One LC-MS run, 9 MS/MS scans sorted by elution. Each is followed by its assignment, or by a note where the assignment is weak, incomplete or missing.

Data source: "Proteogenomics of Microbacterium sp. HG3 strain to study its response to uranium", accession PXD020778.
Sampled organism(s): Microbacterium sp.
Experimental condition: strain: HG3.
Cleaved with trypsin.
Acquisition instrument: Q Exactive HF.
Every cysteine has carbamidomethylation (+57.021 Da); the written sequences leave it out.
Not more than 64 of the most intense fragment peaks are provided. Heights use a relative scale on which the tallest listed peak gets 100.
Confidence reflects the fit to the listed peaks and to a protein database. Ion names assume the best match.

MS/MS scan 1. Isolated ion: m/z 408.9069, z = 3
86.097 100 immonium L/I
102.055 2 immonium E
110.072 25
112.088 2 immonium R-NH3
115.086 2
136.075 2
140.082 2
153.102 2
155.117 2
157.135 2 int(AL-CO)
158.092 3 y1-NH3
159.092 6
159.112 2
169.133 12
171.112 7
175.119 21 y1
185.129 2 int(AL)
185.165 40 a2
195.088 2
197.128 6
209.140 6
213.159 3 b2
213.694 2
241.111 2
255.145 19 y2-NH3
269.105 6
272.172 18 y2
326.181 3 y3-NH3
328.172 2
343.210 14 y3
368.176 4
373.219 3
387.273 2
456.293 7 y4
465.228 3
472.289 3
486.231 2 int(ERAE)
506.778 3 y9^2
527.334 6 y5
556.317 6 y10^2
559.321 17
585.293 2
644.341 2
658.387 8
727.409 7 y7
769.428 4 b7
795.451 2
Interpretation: LVERAEALAPR
Confidence: 99%
Precursor error: +0.2 ppm
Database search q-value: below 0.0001
Observed mass: 1223.699 Da
Apparently also in the isolation window: TPVMHVSVTPR, 3+, precursor 408.56. Ions: y3 (373.22), y4 (472.29), y5 (559.32), y6 (658.39), y7 (795.45)

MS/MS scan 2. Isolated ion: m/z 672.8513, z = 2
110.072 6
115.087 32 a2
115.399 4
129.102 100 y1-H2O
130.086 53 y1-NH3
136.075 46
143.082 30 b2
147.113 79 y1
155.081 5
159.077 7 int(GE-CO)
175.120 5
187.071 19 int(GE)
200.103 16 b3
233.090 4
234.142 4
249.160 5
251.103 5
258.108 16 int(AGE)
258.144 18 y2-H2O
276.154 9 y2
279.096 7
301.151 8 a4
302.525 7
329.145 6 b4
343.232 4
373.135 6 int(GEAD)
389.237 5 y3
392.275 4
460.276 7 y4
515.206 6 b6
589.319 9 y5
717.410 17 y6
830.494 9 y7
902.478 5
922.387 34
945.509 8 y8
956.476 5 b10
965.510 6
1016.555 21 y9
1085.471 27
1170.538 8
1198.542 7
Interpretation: AAGEADIKEAIEK
Confidence: 70%
Alternative assignments: AAGEADLKEAIEK (prob. 30%)
Observed mass: 1343.688 Da

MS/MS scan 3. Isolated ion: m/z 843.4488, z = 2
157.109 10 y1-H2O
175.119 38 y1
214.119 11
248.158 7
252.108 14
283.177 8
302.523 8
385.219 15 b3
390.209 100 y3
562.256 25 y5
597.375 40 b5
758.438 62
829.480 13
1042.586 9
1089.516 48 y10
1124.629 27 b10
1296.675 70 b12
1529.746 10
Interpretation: RVELVPITSEGDTNR
Confidence: 90%
Precursor error: +5.1 ppm
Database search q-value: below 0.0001
Observed mass: 1684.883 Da

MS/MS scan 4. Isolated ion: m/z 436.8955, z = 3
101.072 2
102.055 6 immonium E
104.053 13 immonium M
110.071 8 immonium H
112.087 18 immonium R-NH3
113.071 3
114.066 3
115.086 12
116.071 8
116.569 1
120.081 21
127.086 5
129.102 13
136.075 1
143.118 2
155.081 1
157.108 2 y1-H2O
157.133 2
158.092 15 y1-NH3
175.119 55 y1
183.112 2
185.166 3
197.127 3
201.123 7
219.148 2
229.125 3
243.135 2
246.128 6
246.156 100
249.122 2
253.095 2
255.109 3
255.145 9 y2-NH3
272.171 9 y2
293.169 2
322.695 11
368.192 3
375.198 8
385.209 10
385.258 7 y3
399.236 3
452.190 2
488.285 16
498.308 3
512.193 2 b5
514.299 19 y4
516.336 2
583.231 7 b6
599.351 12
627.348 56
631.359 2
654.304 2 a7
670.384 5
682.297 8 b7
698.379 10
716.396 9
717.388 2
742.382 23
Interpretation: MGAHDAVIEIPR
Confidence: 99%
Precursor error: -0.7 ppm
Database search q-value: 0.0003
Observed mass: 1307.665 Da

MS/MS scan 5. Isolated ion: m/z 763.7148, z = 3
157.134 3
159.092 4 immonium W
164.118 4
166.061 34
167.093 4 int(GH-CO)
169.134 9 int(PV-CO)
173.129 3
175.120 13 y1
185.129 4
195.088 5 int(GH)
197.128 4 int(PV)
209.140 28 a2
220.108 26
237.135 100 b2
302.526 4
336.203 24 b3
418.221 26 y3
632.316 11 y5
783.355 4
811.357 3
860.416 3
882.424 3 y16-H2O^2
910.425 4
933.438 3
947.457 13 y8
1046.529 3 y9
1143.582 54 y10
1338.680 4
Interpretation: VHVTATDLDGHPVSIDVDGWR
Confidence: 90%
Precursor error: +1.8 ppm
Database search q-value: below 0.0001
Observed mass: 2288.123 Da

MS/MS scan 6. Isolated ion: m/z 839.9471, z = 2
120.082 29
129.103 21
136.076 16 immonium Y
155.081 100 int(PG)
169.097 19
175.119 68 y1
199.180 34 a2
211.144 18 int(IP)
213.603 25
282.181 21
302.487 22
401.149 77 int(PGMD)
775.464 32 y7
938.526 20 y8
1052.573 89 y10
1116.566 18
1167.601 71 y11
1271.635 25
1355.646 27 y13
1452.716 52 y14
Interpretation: LIPGMDGGYTIATLTR
Confidence: 90%
Precursor error: +2.2 ppm
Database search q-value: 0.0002
Observed mass: 1677.880 Da

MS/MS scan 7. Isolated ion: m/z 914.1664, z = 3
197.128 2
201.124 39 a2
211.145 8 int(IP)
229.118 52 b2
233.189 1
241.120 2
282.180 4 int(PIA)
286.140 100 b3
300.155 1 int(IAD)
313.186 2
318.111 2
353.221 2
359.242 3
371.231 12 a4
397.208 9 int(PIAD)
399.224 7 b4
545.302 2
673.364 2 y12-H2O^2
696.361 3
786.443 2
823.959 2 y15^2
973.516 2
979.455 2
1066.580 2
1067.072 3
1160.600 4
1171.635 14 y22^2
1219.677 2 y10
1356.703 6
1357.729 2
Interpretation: DLGIPIADLADLIGGSPQHNAEVLRR
Confidence: 90%
Precursor error: +3.9 ppm
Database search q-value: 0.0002
Observed mass: 2739.477 Da

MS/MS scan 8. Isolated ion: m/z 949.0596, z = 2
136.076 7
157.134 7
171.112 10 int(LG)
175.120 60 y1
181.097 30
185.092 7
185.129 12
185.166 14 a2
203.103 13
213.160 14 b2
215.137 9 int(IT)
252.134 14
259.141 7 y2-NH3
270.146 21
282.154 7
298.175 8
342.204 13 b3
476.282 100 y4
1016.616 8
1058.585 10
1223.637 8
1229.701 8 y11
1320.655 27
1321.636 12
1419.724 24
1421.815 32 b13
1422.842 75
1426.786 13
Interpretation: LVELGRDVVVLLDSITR
Confidence: 90%
Precursor error: +0.1 ppm
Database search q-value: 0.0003
Observed mass: 1896.105 Da

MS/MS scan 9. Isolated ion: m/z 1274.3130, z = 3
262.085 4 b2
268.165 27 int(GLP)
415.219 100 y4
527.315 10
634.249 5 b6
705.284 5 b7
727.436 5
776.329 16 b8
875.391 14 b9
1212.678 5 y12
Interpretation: M(ox)NETAAAAVAGTATVADIFTTAQDTAVASLKDLGLPVAE
Confidence: 60%
Observed mass: 3819.917 Da